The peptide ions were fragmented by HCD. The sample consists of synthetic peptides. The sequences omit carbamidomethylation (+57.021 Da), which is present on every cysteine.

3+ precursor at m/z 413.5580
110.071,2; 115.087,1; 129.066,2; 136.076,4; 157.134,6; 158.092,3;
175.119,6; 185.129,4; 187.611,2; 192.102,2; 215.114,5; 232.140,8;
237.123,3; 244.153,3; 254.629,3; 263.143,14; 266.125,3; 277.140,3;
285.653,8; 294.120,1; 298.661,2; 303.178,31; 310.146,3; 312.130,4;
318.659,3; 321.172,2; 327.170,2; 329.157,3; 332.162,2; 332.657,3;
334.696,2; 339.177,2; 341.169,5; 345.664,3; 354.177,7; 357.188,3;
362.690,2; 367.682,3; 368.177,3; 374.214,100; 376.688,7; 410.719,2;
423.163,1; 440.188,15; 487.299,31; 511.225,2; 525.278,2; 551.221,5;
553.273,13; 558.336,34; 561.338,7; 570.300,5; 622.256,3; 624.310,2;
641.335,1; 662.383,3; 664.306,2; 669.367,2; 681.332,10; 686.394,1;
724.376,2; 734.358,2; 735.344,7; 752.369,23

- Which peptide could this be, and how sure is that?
  SSHQLQALAAGR
Confidence in the match: 0.99

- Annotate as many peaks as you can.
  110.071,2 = H immonium; 115.087,1 = ?; 129.066,2 = int AG; 136.076,4 = ?; 157.134,6 = int AL-CO; 158.092,3 = y1-NH3;
175.119,6 = y1; 185.129,4 = int AL; 187.611,2 = y4^2; 192.102,2 = ?; 215.114,5 = y2-NH3; 232.140,8 = y2;
237.123,3 = ?; 244.153,3 = y5^2; 254.629,3 = ?; 263.143,14 = ?; 266.125,3 = int HQ; 277.140,3 = b5^2;
285.653,8 = ?; 294.120,1 = b3-H2O; 298.661,2 = ?; 303.178,31 = y3; 310.146,3 = ?; 312.130,4 = b3;
318.659,3 = ?; 321.172,2 = ?; 327.170,2 = ?; 329.157,3 = ?; 332.162,2 = b6-H2O^2; 332.657,3 = b6-NH3^2;
334.696,2 = ?; 339.177,2 = ?; 341.169,5 = b6^2; 345.664,3 = ?; 354.177,7 = ?; 357.188,3 = y4-NH3;
362.690,2 = ?; 367.682,3 = b7-H2O^2; 368.177,3 = b7-NH3^2; 374.214,100 = y4; 376.688,7 = b7^2; 410.719,2 = ?;
423.163,1 = b4-NH3; 440.188,15 = b4; 487.299,31 = y5; 511.225,2 = ?; 525.278,2 = a5; 551.221,5 = ?;
553.273,13 = b5; 558.336,34 = y6; 561.338,7 = ?; 570.300,5 = ?; 622.256,3 = ?; 624.310,2 = ?;
641.335,1 = ?; 662.383,3 = ?; 664.306,2 = b6-NH3; 669.367,2 = y7-NH3; 681.332,10 = b6; 686.394,1 = y7;
724.376,2 = a7; 734.358,2 = b7-H2O; 735.344,7 = b7-NH3; 752.369,23 = b7